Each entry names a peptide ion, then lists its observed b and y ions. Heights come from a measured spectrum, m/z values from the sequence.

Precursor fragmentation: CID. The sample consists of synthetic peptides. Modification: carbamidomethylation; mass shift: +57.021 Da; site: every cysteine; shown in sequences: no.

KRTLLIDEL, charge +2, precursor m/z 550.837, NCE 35
250.171 11 b4²⁺
261.145 98 y2
285.203 46 b2
306.713 12 b5²⁺
363.255 99 b6²⁺
376.171 112 y3
386.251 15 b3
420.769 731 b7²⁺
485.290 999 b8²⁺
489.255 66 y4
499.335 109 b4
602.340 34 y5
612.419 312 b5
715.424 13 y6
725.503 825 b6
816.471 18 y7
840.530 813 b7
969.573 98 b8
972.572 50 y8

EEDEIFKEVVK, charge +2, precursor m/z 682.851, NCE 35
246.181 150 y2
259.092 29 b2
345.250 126 y3
374.119 48 b3
375.231 18 y6²⁺
431.773 64 y7²⁺
446.208 2 b7²⁺
474.292 252 y4
496.295 287 y8²⁺
503.162 125 b4
510.730 8 b8²⁺
553.808 777 y9²⁺
560.264 2 b9²⁺
602.387 323 y5
609.798 97 b10²⁺
616.246 109 b5
618.330 327 y10²⁺
749.456 999 y6
763.314 67 b6
862.540 433 y7
891.409 27 b7
991.582 202 y8
1020.452 113 b8
1106.609 223 y9
1119.520 223 b9
1218.589 307 b10
1235.652 7 y10

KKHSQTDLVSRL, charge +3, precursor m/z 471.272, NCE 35
188.121 5 y3²⁺
237.655 38 y4²⁺
241.148 32 b4²⁺
257.197 248 b2
288.203 145 y2
294.197 80 y5²⁺
305.177 70 b5²⁺
355.701 313 b6²⁺
375.235 792 y3
394.256 85 b3
402.235 65 y7²⁺
413.214 966 b7²⁺
466.264 70 y8²⁺
474.303 137 y4
481.288 27 b4
519.291 332 b9²⁺
562.807 31 b10²⁺
578.309 999 y10²⁺
587.388 921 y5
609.347 94 b5
640.857 122 b11²⁺
642.357 493 y11²⁺
702.414 401 y6
710.394 38 b6
803.462 238 y7
825.421 64 b7
931.521 16 y8
938.505 17 b8
1018.553 24 y9
1124.606 3 b10

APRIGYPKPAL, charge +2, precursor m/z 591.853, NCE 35
169.097 26 b2
203.139 15 y2
263.173 1 y5²⁺
300.192 426 y3
325.198 39 b3
373.216 7 y7²⁺
378.214 23 b7²⁺
428.287 18 y4
429.758 8 y8²⁺
438.282 29 b4
442.261 34 b8²⁺
490.787 152 b9²⁺
495.304 41 b5
507.808 47 y9²⁺
525.340 133 y5
526.306 331 b10²⁺
556.335 28 y10²⁺
658.367 318 b6
688.403 11 y6
745.424 12 y7
755.420 29 b7
858.508 15 y8
883.515 999 b8
980.568 4 b9
1014.609 2 y9
1051.605 2 b10

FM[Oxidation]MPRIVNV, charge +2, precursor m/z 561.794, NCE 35
232.129 230 y2
295.111 539 b2
300.695 1 y5²⁺
331.198 39 y3
340.156 5 b5²⁺
349.221 4 y6²⁺
396.698 34 b6²⁺
414.742 31 y7²⁺
426.152 303 b3
444.282 22 y4
446.233 108 b7²⁺
488.259 63 y8²⁺
503.254 654 b8²⁺
523.204 6 b4
600.383 32 y5
679.305 46 b5
697.436 801 y6
792.390 134 b6
828.476 999 y7
891.458 704 b7
975.511 22 y8
1005.501 67 b8

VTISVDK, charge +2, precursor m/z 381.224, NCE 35
147.113 10 y1
201.123 408 b2
224.624 1 y4²⁺
262.140 14 y2
281.166 25 y5²⁺
314.207 5 b3
331.690 12 y6²⁺
361.208 31 y3
401.239 14 b4
448.240 226 y4
500.308 3 b5
561.324 999 y5
615.335 12 b6
662.372 187 y6